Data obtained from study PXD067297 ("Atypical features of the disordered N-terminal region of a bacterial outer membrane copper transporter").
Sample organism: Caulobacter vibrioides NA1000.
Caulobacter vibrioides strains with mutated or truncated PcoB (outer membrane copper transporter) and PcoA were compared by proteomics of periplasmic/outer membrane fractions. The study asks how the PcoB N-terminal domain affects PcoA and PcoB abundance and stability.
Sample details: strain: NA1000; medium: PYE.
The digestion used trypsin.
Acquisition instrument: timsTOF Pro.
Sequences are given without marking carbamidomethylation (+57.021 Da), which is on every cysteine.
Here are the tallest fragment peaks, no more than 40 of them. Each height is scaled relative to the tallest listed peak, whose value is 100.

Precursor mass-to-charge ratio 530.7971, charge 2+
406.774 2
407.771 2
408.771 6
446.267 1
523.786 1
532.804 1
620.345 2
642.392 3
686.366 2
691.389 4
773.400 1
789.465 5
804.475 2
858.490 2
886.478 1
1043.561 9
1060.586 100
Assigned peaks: 446.27 [y4]; 642.39 [y6 +PV]; 789.47 [y7 +F]; 686.37 [b6]; 773.40 [b7 +S]; 886.48 [b8 +L]; 858.49 [a8]; 1060.59 [parent]
Best match: RDFPVASLR [strong, 90%]
Matched intensity: 80% | Backbone bonds with an ion: 6 of 8 | Protein match: Aspartate-semialdehyde dehydrogenase (asd, A0A0H3CDS9) | Protein positions: 33-41 | Organism: Caulobacter vibrioides | Observed mass: 1059.580 Da | Order not fixed by the main ion series: R1-D2, P4-V5